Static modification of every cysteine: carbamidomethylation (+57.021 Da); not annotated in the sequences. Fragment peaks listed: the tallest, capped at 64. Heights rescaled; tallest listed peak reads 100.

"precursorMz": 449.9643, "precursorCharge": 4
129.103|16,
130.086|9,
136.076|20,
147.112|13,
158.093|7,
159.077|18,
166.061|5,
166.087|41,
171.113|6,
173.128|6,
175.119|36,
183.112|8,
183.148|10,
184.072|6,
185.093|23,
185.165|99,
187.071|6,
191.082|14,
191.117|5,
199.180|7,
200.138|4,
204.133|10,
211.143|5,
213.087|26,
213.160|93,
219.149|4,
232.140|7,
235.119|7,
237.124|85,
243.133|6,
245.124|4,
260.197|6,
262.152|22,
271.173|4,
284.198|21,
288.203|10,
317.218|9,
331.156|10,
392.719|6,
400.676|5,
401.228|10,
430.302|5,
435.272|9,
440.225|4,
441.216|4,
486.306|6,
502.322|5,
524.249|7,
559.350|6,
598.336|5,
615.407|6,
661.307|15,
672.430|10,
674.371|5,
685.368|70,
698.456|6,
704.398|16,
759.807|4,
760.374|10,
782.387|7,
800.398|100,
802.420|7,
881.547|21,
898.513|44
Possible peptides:
1. DAPHGAPDYLVHFDSR (confidence 0.90)
PTMs: none
Monoisotopic mass: 1795.8278 Da
Error: +0.2 ppm
Matched intensity: 14%
Bond coverage: 6 of 15
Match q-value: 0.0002
Species: Streptomyces rimosus
Residues whose order the peaks leave open: D1-A2, P3-L10, F13-D14
Peaks accounted for: 175.119: y1, 262.152: y2, 136.076: imm(Y), 159.077: a2, 661.307: y5, 331.156: y5^2, 760.374: y6, 524.249: y4, 158.093: y1-17, 187.071: b2, 245.124: y2-17

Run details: Biological source: Streptomyces rimosus subsp. rimosus. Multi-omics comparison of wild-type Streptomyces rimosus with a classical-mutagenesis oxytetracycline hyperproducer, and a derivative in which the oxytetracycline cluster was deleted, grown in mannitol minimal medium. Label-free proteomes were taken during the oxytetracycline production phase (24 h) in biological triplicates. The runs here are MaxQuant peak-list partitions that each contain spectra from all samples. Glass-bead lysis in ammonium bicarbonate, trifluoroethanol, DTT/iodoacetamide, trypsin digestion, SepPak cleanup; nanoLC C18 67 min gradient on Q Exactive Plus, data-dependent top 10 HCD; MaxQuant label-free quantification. Recorded for this sample: material: cells. The protease here was trypsin. Note that fragments of known charge are reported as if singly charged.